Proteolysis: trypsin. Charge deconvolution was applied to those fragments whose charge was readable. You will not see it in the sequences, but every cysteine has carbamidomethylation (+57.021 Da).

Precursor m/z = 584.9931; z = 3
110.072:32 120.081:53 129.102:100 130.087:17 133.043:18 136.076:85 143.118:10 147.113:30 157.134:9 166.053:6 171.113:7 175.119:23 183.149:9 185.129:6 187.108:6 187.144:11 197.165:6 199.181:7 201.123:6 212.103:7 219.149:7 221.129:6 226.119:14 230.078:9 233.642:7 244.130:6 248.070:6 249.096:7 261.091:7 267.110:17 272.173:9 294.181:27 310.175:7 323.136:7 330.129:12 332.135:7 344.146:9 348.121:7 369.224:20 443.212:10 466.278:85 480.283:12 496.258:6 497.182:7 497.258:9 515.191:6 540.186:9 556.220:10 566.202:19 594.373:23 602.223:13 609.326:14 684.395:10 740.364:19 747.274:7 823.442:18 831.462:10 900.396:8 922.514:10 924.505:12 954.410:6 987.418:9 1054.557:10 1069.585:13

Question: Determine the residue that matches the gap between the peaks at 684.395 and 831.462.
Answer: The gap is 147.067, which matches phenylalanine (F), residue mass 147.068.

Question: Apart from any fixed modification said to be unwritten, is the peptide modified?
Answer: Negative.

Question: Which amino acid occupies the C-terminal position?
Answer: R, that is, arginine.

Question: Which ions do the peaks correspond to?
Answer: 175.119 [y1 +R], 272.173 [y2 +P], 369.224 [y3 +P], 466.278 [y4 +P], 233.642 [y4++], 594.373 [y5 +K], 823.442 [y7 +ND], 922.514 [y8 +V], 1069.585 [y9 +F], 684.395 [b6], 831.462 [b7 +F], 330.129 [internal DDV], 344.146 [internal LDD], 443.212 [internal LDDV], 120.081 [imm F]

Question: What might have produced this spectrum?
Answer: KLDDVLFVNDKPPPR, 98%

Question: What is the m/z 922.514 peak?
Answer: You are looking at y8 at m/z 922.514, which corresponds to the last 8 residues (VNDKPPPR), charge 1+.

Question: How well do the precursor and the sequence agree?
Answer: Theoretical m/z = 584.9929, thus error = +0.3 ppm.

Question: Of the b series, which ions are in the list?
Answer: b6 and b7.

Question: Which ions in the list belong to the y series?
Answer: y1, y2, y3, y4, y5, y7, y8 and y9.